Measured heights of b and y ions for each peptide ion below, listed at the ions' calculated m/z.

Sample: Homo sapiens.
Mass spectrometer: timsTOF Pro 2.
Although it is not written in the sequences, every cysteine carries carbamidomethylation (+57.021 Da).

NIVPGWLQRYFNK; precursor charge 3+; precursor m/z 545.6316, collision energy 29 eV
- 261.156 <181> "y2"
- 327.203 <119> "b3"
- 408.224 <119> "y3"
- 484.769 <307> "y7^2+"
- 571.287 <279> "y4"
- 577.809 <238> "y8^2+"
- 606.320 <378> "y9^2+"
- 654.846 <1000> "y10^2+"
- 704.380 <238> "y11^2+"
- 727.389 <124> "y5"
- 744.891 <133> "b12^2+"
- 855.447 <236> "y6"
- 968.531 <21> "y7"
- 1211.632 <188> "y9"
- 1308.685 <89> "y10"

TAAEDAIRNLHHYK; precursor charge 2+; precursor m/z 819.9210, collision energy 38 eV
- 244.129 <990> "b3"
- 488.199 <188> "b5"
- 559.236 <852> "b6"
- 672.320 <1000> "b7"
- 1055.548 <465> "b10"
- 1080.606 <416> "y8"
- 1192.607 <693> "b11"
- 1329.666 <931> "b12"
- 1395.713 <535> "y11"

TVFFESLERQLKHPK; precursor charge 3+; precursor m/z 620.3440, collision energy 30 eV
- 244.166 <101> "y2"
- 348.192 <92> "b3"
- 381.224 <144> "y3"
- 495.260 <106> "b4"
- 574.849 <93> "y9^2+"
- 618.365 <138> "y10^2+"
- 622.404 <10> "y5"
- 682.886 <246> "y11^2+"
- 756.420 <257> "y12^2+"
- 808.433 <126> "b13^2+"
- 829.954 <1000> "y13^2+"
- 856.960 <103> "b14^2+"
- 879.489 <90> "y14^2+"
- 1148.690 <49> "y9"

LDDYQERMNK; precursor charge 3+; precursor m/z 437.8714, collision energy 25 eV
- 261.156 <311> "y2"
- 344.145 <277> "b3"
- 392.196 <129> "y3"
- 403.203 <259> "y6^2+"
- 484.735 <311> "y7^2+"
- 542.248 <625> "y8^2+"
- 548.297 <249> "y4"
- 583.251 <308> "b9^2+"
- 599.761 <1000> "y9^2+"
- 677.340 <298> "y5"
- 805.398 <286> "y6"
- 968.462 <105> "y7"

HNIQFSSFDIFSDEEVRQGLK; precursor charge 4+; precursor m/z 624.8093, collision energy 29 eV
- 260.197 <453> "y2"
- 365.193 <439> "b3"
- 415.248 <458> "y7^2+"
- 479.769 <332> "y8^2+"
- 493.252 <852> "b4"
- 537.283 <596> "y9^2+"
- 580.799 <179> "y10^2+"
- 601.378 <377> "y5"
- 640.320 <368> "b5"
- 654.333 <1000> "y11^2+"
- 710.875 <359> "y12^2+"
- 727.352 <247> "b6"
- 768.389 <215> "y13^2+"
- 814.384 <484> "b7"
- 829.489 <179> "y7"
- 841.923 <780> "y14^2+"
- 885.439 <816> "y15^2+"
- 928.955 <547> "y16^2+"
- 958.532 <273> "y8"
- 961.453 <287> "b8"
- 1002.489 <534> "y17^2+"
- 1073.559 <175> "y9"
- 1076.480 <641> "b9"
- 1160.591 <439> "y10"
- 1189.564 <430> "b10"

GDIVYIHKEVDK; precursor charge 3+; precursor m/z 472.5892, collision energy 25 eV
- 286.140 <429> "b3"
- 378.206 <666> "y6^2+"
- 385.208 <220> "b4"
- 434.748 <319> "y7^2+"
- 490.251 <350> "y4"
- 516.280 <595> "y8^2+"
- 565.814 <1000> "y9^2+"
- 618.346 <236> "y5"
- 622.356 <343> "y10^2+"
- 755.405 <185> "y6"
- 868.489 <209> "y7"
- 1031.552 <154> "y8"